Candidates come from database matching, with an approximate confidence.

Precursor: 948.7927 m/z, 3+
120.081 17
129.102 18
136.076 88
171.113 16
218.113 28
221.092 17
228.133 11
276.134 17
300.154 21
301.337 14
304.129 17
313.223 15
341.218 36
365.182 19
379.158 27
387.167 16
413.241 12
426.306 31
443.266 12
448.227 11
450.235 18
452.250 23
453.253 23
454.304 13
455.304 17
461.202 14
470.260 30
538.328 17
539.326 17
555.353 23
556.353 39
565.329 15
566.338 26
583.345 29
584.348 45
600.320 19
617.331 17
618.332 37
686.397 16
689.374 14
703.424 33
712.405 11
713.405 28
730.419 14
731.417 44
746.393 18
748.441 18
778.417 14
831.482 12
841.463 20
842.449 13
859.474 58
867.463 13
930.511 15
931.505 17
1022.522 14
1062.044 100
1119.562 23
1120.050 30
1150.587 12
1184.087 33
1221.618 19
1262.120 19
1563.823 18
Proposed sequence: ASYGVEDPEYAVTQLAQTTMRSELGK [0.90]
Elemental formula: C122H194N32O44S
Monoisotopic mass: 2843.3647 Da
Explained intensity: 29%
Backbone bonds with an ion: 10 of 25
Precursor neutral mass: 2843.356 Da
Peak identities: {"1022.522": "y9", "1150.587": "y10", "1221.618": "y11", "1563.823": "y14", "867.463": "y16++", "1062.044": "y19++", "1119.562": "y20++", "1184.087": "y21++", "1262.120": "y23++", "379.158": "b4", "129.102": "y1-H2O", "304.129": "b3-H2O", "300.154": "ELG internal", "461.202": "PEYA internal", "136.076": "Y immonium"}

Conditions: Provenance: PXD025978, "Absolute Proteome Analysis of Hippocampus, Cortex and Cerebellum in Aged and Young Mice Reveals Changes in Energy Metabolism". Sampled organism(s): Mus musculus. Recorded for this sample: strain: C57BL/10J; extract: SDS lysate, MED FASP LysC and trypsin digest. Digestion was done with trypsin. Instrument: Q Exactive HF, HCD.